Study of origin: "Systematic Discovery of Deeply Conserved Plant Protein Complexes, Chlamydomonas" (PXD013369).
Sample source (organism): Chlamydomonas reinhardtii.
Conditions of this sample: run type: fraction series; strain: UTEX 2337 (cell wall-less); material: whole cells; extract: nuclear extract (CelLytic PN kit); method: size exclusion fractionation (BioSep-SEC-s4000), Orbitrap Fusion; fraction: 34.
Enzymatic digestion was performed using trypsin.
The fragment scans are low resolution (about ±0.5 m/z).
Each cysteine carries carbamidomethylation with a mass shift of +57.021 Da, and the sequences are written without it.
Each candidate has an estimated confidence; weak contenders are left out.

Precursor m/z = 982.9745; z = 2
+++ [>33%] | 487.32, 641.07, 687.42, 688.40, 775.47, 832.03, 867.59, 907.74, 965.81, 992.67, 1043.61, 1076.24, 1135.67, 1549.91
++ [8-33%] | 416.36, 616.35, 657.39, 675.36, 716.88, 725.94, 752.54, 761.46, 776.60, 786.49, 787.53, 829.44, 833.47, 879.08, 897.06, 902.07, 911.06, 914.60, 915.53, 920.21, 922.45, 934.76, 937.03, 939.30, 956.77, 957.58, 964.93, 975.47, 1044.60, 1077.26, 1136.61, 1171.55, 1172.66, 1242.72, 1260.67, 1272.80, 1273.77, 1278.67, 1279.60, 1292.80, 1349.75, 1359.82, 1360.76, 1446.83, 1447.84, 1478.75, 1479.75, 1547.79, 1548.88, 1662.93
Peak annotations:
m/z 416.36: y3
m/z 487.32: y4
m/z 616.35: y5
m/z 675.36: b8-H2O
m/z 687.42: y6
m/z 688.40: y6 isotope
m/z 786.49: y7
m/z 787.53: y7 isotope
m/z 897.06: y17^2+
m/z 914.60: y8
m/z 922.45: b10
m/z 1043.61: y9
m/z 1044.60: y9 isotope
m/z 1171.55: y10
m/z 1172.66: y10 isotope
m/z 1260.67: b13-H2O
m/z 1272.80: y11
m/z 1273.77: y11 isotope
m/z 1278.67: b13
m/z 1279.60: b13 isotope
m/z 1349.75: b14
m/z 1359.82: y12
m/z 1360.76: y12 isotope
m/z 1446.83: y13
m/z 1447.84: y13 isotope
m/z 1478.75: b15
m/z 1547.79: y14
m/z 1548.88: y14 isotope
m/z 1662.93: b17
Hits:
#1 ATGSTTSSTQEQVAEALQR (99%)
Precursor mass error: -5.2 ppm
Matched intensity: 41%
Bonds covered: 14 of 18
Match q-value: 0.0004
Residues whose order the peaks leave open: A1-T2, G3-T5, Q18-R19